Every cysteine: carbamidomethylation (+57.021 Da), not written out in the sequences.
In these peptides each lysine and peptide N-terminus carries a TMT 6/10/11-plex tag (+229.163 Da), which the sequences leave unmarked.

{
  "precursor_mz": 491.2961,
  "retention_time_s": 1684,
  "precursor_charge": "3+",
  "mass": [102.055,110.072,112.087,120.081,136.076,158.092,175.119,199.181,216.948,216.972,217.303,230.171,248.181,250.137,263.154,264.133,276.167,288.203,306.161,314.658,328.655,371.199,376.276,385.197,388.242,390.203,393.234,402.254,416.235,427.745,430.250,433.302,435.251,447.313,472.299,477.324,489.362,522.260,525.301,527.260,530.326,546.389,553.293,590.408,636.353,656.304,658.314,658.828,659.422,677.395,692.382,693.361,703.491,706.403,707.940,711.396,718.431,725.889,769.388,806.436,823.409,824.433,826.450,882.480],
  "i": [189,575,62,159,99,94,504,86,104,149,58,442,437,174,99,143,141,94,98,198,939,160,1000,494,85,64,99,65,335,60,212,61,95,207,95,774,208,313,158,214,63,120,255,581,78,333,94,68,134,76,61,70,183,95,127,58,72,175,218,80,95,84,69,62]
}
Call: CHELIITK
Match probability: 0.99
PTMs: only the fixed ones; Formula: C60[13C]8H116N14[15N]2O17S; Precursor error: +2.1 ppm; Explained intensity: 49%; Bond coverage: 7 of 7; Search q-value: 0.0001; Protein match: Protein kinase C epsilon type (Prkce, P09216); Location: 212-219; Taxon: Rattus norvegicus
Explained peaks:
376.276: y1+
477.324: y2+
590.408: y3+
703.491: y4+
390.203: b1+
527.260: b2+
264.133: b2++
656.304: b3+
328.655: b3++
769.388: b4+
385.197: b4++
882.480: b5+
102.055: imm(E)
110.072: imm(H)
230.171: cleaved tag

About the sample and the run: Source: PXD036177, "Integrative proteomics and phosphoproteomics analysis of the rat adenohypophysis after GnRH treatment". Species: Rattus norvegicus. The sample: material: adenohypophysis; multiplexed conditions: negative control and GnRH (gonadorelin) treated. The digestion used trypsin. For these measurements the instrument was Q Exactive HF and fragmentation was done by HCD.